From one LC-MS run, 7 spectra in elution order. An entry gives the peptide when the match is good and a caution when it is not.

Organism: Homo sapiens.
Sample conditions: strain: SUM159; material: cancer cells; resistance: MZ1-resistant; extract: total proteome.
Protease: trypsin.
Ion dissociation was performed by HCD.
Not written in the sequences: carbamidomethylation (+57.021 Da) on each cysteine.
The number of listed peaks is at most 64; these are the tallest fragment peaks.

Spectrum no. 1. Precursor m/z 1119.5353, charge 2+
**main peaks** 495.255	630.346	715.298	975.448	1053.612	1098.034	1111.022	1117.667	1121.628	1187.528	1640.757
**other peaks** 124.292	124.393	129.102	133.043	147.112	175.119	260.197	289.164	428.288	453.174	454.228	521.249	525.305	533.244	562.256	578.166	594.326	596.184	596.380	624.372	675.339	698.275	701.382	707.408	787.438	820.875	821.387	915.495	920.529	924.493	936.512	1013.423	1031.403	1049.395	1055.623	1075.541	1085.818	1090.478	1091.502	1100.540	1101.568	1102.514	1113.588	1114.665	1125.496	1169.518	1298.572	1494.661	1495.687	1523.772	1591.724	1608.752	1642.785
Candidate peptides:
* [Carbamyl]-RQEEEPPTDNQGIAPSGEIK, probability 35%
* none of these, probability 65%
Annotation: 147.112 y1, 260.197 y2, 630.346 y6, 701.382 y7, 1113.588 y11, 1523.772 y15, 715.298 b5, 129.102 y1-H2O, 698.275 b5-NH3, 1111.022 p-NH3^2

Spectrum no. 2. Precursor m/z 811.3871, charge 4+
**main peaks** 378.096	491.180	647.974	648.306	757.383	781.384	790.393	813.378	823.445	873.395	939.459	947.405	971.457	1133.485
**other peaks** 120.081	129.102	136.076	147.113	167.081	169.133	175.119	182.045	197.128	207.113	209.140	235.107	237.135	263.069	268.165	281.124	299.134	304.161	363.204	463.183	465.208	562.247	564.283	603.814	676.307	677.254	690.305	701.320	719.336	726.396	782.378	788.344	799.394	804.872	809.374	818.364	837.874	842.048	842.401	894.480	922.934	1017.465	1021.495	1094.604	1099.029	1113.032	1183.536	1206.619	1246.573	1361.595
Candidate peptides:
* FSGVAGEAPSNPSVPVAVSSGPGRGDADSHASM[Oxidation]K isolated at M+1, probability 90%
Annotation: 147.113 y1, 676.307 y6, 788.344 y16^2, 837.874 y17^2, 873.395 y18^2, 922.934 y19^2, 971.457 y20^2, 647.974 y20^3, 1113.032 y23^2, 235.107 b2, 719.336 b8, 1017.465 b11, 129.102 y1-H2O, 939.459 y20-CH4SO^2, 1183.536 b13-H2O, 207.113 a2, 268.165 PVA internal, 281.124 PSN-H2O internal, 299.134 PSN internal, 120.081 immonium F, 648.306 y20^3+i

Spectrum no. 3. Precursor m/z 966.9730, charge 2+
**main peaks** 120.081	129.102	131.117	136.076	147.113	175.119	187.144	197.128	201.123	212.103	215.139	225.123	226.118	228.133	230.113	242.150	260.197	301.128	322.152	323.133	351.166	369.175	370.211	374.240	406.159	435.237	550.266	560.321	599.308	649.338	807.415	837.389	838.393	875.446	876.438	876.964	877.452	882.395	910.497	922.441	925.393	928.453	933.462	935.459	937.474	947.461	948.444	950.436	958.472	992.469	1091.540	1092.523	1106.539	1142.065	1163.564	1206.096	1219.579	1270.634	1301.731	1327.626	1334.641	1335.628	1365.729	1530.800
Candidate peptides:
* LQQTQN[Deamidated]QVDEVVDIM[Oxidation]R, probability 95%
Annotation: 175.119 y1, 322.152 y2, 435.237 y3, 550.266 y4, 649.338 y5, 877.452 y7, 992.469 y8, 1091.540 y9, 1219.579 y10, 1334.641 y11, 242.150 b2, 370.211 b3, 599.308 b5, 1270.634 y11-CH4SO, 837.389 y14-H2O^2, 225.123 b2-NH3, 958.472 p-NH3^2

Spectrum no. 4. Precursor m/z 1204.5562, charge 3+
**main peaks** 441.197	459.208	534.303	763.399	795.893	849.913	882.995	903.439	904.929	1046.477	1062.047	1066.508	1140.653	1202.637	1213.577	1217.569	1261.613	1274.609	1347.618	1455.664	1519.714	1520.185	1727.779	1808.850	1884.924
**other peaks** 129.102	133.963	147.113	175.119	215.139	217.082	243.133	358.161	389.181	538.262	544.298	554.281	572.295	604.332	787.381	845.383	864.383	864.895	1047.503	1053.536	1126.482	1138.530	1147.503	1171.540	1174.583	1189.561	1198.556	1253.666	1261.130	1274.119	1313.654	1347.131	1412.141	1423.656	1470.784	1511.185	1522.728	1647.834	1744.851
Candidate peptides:
* IEDTIQSEM[Oxidation]LGTQETEVEASRVPESEAEGTEAK isolated at M+2, probability 80%
* IEDTIQ[Deamidated]SEM[Oxidation]LGTQETEVEASRVPESEAEGTEAK isolated at M+1, probability 10%
Annotation (best match): 147.113 y1, 1147.503 y11, 845.383 y16^2, 1138.530 y21^2, 1217.569 y23^2, 1274.119 y24^2, 1347.618 y25^2, 1412.141 y26^2, 1455.664 y27^2, 1519.714 y28^2, 243.133 b2, 358.161 b3, 459.208 b4, 572.295 b5, 787.381 b7, 129.102 y1-H2O, 1423.656 y27-CH4SO^2, 1511.185 y28-NH3^2, 441.197 b4-H2O, 554.281 b5-H2O, 215.139 a2, 544.298 a5

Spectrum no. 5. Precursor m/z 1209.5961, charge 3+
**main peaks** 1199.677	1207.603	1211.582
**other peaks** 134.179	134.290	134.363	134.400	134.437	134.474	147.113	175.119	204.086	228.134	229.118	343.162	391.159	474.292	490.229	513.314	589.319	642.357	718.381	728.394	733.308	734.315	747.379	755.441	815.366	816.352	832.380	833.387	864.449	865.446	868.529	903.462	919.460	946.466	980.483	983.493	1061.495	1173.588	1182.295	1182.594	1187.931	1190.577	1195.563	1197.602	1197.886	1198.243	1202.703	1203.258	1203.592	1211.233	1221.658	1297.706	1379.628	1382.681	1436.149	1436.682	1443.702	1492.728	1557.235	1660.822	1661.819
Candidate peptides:
* TTTWTRPIM[Oxidation]QLAEDGASGSATNSNNHLIEPQIR isolated at M+1, probability 90%
Annotation: 175.119 y1, 513.314 y4, 642.357 y5, 755.441 y6, 868.529 y7, 919.460 y17^2, 983.493 y19^2, 1661.819 y30^2, 490.229 b4, 747.379 b6, 1379.628 b26^2, 1557.235 b29^2, 946.466 y18-NH3^2, 1382.681 y26-H2O^2, 1187.931 p-CH4SO^3, 1203.258 p-H2O^3, 1203.592 p-NH3^3

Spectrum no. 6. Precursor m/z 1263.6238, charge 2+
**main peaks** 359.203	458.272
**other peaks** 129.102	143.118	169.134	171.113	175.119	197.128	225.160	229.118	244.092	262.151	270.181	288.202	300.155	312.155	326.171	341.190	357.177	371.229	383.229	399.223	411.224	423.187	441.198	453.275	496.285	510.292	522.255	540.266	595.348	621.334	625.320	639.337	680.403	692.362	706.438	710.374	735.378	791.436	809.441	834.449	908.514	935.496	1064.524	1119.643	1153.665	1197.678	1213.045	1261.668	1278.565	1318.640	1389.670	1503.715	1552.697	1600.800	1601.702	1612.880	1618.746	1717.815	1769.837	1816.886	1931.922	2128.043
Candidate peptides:
* GLVEPVDVVDNAD[Dehydrated]GTQTVNYVPSR, probability 80%
* none of these, probability 20%
Annotation: 175.119 y1, 262.151 y2, 359.203 y3, 458.272 y4, 621.334 y5, 735.378 y6, 834.449 y7, 935.496 y8, 1318.640 y12, 1389.670 y13, 1503.715 y14, 1618.746 y15, 1717.815 y16, 1816.886 y17, 1931.922 y18, 2128.043 y20, 1064.524 y20^2, 171.113 b2, 270.181 b3, 399.223 b4, 595.348 b6, 710.374 b7, 809.441 b8, 908.514 b9, 341.190 y3-H2O, 692.362 b7-H2O, 791.436 b8-H2O, 143.118 a2, 371.229 a4, 169.134 PV-CO internal, 197.128 PV internal, 229.118 VE internal, 312.155 PVD internal, 326.171 VEP internal, 411.224 PVDV internal, 441.198 EPVD internal, 510.292 PVDVV internal, 625.320 PVDVVD internal

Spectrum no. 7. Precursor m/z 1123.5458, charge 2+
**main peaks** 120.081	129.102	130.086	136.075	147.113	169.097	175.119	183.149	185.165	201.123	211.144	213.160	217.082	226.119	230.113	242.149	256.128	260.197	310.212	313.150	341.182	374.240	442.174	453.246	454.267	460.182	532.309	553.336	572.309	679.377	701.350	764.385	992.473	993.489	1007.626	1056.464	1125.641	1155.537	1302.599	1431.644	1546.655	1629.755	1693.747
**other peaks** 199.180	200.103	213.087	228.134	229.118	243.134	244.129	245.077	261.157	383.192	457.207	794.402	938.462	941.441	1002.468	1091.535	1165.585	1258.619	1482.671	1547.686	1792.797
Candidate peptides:
* [Carbamyl]-SLPIVFDEFVDM[Oxidation]DFGTGAVK, probability 90%
Annotation: 147.113 y1, 374.240 y4, 532.309 y6, 679.377 y7, 794.402 y8, 941.441 y9, 1056.464 y10, 1155.537 y11, 1302.599 y12, 1431.644 y13, 1546.655 y14, 1693.747 y15, 1792.797 y16, 244.129 b2, 341.182 b3, 454.267 b4, 553.336 b5, 1091.535 b9, 129.102 y1-H2O, 130.086 y1-NH3, 992.473 y10-CH4SO, 1482.671 y14-CH4SO, 226.119 b2-H2O, 228.134 GAV internal, 230.113 TGA internal, 310.212 PIV internal, 572.309 PIVFD internal, 701.350 PIVFDE internal, 120.081 immonium F